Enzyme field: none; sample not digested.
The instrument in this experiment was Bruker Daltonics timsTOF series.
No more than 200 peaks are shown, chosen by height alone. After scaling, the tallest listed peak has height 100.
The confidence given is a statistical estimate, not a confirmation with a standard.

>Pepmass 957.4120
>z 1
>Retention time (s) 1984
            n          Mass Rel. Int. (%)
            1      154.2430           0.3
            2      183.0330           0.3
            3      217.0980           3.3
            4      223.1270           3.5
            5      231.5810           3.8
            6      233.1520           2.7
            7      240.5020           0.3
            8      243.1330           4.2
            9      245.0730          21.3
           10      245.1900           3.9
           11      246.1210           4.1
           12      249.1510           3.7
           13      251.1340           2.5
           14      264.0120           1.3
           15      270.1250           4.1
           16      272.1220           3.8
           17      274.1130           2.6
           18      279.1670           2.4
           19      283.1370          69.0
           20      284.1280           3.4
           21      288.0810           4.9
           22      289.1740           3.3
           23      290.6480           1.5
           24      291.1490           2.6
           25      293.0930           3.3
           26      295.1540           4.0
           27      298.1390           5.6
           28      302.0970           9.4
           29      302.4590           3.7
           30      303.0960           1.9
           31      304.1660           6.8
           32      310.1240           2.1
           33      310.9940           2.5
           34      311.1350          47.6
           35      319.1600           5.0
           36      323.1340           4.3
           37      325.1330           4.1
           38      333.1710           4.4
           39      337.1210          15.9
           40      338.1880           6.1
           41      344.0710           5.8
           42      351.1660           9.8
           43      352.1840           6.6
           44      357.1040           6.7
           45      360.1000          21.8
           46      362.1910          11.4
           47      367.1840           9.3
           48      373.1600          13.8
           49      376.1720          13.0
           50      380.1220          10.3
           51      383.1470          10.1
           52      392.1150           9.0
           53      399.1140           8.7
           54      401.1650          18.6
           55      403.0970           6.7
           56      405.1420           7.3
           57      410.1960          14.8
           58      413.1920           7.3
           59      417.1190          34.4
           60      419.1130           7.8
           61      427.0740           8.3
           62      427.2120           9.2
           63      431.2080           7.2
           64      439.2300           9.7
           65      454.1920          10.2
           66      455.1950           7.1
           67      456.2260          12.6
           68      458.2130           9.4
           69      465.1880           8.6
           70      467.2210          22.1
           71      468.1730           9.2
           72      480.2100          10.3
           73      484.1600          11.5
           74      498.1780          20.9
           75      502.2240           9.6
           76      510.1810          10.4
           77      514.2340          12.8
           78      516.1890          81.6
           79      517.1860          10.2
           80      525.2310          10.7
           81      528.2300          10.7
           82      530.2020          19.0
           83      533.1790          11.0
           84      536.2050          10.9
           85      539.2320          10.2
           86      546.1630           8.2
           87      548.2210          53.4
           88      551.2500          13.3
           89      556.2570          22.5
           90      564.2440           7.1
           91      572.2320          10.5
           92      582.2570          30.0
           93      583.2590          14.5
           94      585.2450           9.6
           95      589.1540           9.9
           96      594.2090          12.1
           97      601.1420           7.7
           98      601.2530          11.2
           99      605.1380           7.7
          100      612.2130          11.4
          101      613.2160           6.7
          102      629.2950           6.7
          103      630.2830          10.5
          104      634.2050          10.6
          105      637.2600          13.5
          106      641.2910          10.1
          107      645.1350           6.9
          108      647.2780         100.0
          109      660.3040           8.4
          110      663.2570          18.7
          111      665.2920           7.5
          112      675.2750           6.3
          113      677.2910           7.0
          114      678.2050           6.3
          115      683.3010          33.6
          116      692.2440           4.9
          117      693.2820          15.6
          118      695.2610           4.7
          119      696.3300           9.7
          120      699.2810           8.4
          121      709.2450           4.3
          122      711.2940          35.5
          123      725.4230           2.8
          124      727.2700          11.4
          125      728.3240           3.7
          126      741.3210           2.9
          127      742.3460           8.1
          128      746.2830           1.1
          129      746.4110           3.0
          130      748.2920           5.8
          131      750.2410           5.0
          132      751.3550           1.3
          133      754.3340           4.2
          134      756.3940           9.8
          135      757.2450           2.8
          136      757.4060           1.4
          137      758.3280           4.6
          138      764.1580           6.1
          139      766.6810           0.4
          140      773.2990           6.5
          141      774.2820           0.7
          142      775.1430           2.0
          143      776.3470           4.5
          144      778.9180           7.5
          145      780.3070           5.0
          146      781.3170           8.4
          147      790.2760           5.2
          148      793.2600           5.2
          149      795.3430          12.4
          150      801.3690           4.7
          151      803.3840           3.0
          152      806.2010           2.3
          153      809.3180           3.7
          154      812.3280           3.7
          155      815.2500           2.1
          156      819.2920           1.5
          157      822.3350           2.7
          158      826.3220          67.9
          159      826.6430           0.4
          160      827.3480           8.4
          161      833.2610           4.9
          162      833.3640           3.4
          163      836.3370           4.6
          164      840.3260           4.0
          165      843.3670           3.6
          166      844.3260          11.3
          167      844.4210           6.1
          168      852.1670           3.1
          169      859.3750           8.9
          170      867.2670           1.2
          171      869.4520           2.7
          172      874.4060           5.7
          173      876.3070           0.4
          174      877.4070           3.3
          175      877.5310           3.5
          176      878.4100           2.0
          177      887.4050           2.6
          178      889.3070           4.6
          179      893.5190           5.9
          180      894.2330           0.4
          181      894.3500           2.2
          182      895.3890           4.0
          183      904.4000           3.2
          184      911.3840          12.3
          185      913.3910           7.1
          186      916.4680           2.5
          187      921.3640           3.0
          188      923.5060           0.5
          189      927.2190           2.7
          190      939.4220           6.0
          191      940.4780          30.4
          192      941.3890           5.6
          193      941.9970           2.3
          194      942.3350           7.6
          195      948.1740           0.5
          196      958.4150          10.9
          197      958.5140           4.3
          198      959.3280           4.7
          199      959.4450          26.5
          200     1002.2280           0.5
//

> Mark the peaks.
y3 +EDL: 376.1720
y5 +GD: 548.2210
y6 +V: 647.2780
b2 +YF: 311.1350
b3 +V: 410.1960
b4 +G: 467.2210
b5 +D: 582.2570
b6 +E: 711.2940
b7 +D: 826.3220
y5-H2O: 530.2020
y6-H2O: 629.2950
y7-H2O: 776.3470
b5-H2O: 564.2440
b6-H2O: 693.2820
a2: 283.1370
a4: 439.2300
a6: 683.3010
parent-H2O: 939.4220
int(VGD): 272.1220
int(GDE): 302.0970
int(FVG): 304.1660
int(DED): 360.1000
int(VGDE): 401.1650
int(GDED): 417.1190
int(GDE) iso1: 303.0960
b5 iso1: 583.2590

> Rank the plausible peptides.
YFVGDEDL - almost certain

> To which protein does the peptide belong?
Cytoplasmic dynein 1 heavy chain 1 (DYNC1H1, Q14204), residues 1630 to 1637.

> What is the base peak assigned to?
The identity of the m/z 647.2780 peak is y6: the last 6 residues (VGDEDL), charge 1+.